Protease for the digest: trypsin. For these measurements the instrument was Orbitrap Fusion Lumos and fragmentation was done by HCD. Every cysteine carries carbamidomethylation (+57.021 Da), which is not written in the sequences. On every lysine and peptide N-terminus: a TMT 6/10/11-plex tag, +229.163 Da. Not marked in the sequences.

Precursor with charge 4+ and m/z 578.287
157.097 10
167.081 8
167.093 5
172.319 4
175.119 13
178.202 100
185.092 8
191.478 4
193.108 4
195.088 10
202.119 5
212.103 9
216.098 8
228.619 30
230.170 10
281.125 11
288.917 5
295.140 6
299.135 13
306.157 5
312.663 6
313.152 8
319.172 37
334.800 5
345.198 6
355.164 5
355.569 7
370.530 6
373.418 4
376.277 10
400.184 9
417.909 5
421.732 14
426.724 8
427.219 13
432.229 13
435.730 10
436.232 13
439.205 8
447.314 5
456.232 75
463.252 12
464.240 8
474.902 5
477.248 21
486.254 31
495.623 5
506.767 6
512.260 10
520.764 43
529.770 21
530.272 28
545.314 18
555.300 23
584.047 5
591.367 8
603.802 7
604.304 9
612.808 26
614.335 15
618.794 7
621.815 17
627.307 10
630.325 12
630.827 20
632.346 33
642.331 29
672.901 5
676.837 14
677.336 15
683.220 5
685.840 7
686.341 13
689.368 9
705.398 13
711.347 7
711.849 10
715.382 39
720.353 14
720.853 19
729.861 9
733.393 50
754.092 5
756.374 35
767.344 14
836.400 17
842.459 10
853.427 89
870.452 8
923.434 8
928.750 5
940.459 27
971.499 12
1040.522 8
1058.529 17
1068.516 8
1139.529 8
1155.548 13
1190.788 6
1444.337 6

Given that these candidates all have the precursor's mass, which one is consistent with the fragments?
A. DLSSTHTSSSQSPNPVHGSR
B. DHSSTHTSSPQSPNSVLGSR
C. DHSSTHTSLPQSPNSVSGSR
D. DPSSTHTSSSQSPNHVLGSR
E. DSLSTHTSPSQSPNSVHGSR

E. Matched b and y ions per candidate: 18 for A, 4 for B, 4 for C, 4 for D and 25 for E.

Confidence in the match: 0.99
Interpreted peaks:
- y1 +R, 175.119
- y3 +GS, 319.172
- y4 +H, 456.232
- y4^2+, 228.619
- y5 +V, 555.300
- y6 +S, 642.331
- y7 +N, 756.374
- y8 +P, 853.427
- y8^2+, 427.219
- y9 +S, 940.459
- y10 +Q, 1068.516
- y11 +S, 1155.548
- b1 +D, 345.198
- b2 +S, 432.229
- b3 +L, 545.314
- b4 +S, 632.346
- b5 +T, 733.393
- b6 +H, 870.452
- b6^2+, 435.730
- b7 +T, 971.499
- b7^2+, 486.254
- b8 +S, 1058.529
- b8^2+, 529.770
- b10^2+ +PS, 621.815
- b11^2+ +Q, 685.840
- y4-NH3, 439.205
- y6-H2O^2+, 312.663
- y8-NH3, 836.400
- y9-NH3, 923.434
- b4-H2O, 614.335
- b5-H2O, 715.382
- b6-H2O^2+, 426.724
- b7-H2O^2+, 477.248
- b8-H2O, 1040.522
- b8-H2O^2+, 520.764
- b10-H2O^2+, 612.808
- b11-H2O^2+, 676.837
- b12-H2O^2+, 720.353
- a5, 705.398
- a6, 842.459
- internal SP-CO, 157.097
- internal SP-H2O, 167.081
- internal HG-CO, 167.093
- internal SP, 185.092
- internal HG, 195.088
- internal PN, 212.103
- internal SQ, 216.098
- internal SPN-H2O, 281.125
- internal PSQ-H2O, 295.140
- internal SPN, 299.135
- internal PSQ, 313.152
- internal SPSQ, 400.184
- tag ion, 230.170
- b11-H2O^2+ isotope, 677.336
- b12-H2O^2+ isotope, 720.853